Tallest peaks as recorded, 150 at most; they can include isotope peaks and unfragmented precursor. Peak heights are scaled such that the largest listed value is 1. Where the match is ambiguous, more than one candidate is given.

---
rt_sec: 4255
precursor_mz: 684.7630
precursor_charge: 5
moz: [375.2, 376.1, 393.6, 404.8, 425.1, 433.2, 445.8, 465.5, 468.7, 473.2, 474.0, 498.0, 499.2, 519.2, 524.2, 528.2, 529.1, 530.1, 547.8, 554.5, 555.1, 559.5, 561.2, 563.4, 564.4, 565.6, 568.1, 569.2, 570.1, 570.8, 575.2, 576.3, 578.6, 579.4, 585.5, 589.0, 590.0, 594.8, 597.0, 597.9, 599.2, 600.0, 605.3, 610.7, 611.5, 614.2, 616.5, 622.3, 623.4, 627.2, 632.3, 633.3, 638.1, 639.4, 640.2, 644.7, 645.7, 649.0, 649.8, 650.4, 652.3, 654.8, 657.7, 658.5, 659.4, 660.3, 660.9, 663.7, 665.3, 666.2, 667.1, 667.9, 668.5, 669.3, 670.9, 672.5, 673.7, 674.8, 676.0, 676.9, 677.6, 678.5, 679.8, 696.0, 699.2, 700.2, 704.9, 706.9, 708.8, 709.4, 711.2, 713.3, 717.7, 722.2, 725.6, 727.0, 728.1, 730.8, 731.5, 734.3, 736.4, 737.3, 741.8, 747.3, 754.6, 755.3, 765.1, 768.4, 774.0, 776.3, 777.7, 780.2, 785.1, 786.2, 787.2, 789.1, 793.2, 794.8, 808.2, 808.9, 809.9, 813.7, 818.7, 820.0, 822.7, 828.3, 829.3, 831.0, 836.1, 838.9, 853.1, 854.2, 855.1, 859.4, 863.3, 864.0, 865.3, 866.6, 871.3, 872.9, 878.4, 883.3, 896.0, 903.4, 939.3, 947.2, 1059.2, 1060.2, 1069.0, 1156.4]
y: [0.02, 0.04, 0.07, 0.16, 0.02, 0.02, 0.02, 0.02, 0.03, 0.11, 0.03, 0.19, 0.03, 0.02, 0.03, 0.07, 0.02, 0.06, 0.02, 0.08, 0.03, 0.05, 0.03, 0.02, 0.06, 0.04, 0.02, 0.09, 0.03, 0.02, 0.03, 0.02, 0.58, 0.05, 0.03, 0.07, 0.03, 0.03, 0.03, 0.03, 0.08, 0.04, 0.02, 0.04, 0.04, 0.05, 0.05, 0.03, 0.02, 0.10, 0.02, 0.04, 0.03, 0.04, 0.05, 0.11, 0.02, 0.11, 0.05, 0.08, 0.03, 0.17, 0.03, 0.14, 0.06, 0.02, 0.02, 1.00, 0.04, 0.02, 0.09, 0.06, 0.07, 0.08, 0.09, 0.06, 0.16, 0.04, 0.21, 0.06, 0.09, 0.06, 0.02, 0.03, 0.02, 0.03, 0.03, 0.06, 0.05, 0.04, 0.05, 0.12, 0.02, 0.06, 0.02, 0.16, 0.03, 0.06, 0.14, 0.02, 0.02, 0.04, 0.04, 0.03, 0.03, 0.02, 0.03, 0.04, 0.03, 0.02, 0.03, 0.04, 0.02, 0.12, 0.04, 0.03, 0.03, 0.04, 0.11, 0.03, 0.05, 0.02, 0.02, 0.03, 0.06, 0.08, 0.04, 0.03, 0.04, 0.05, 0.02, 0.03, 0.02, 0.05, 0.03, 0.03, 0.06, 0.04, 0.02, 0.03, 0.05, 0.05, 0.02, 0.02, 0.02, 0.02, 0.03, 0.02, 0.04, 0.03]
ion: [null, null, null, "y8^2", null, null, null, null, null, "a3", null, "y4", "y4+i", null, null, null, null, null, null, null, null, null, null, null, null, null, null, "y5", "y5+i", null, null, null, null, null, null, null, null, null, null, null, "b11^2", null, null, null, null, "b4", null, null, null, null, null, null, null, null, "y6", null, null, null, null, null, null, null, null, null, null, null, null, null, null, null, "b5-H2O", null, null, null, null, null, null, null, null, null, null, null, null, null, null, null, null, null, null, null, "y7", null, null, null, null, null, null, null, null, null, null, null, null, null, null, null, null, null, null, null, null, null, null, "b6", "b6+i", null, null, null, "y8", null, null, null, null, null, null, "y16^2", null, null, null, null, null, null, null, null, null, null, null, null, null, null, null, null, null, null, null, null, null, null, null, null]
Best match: (tmt)-AVTIATPATAAPAAVSAATTTSAQEEPAAAPEPR [90%]
Mods: a TMT 6/10/11-plex tag on the N-terminus
Chemical formula: C144[13C]4H244N39[15N]O52
Backbone bonds with an ion: 9 of 33
Source protein: Serine/arginine repetitive matrix protein 1 (Srrm1, Q52KI8)
Protein positions: 877-910
Protein's organism: Mus musculus
Precursor neutral mass: 3418.779 Da
Residues whose order the peaks leave open: A1-I4, A5-T6, P7-A11, P12-A18, T19-E26, P31-R34

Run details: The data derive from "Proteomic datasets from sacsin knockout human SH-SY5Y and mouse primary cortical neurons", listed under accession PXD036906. organism=Mus musculus. Proteolysis was carried out with trypsin. The data were collected using CID fragmentation. MS2 resolution: low (0.5 m/z tolerance).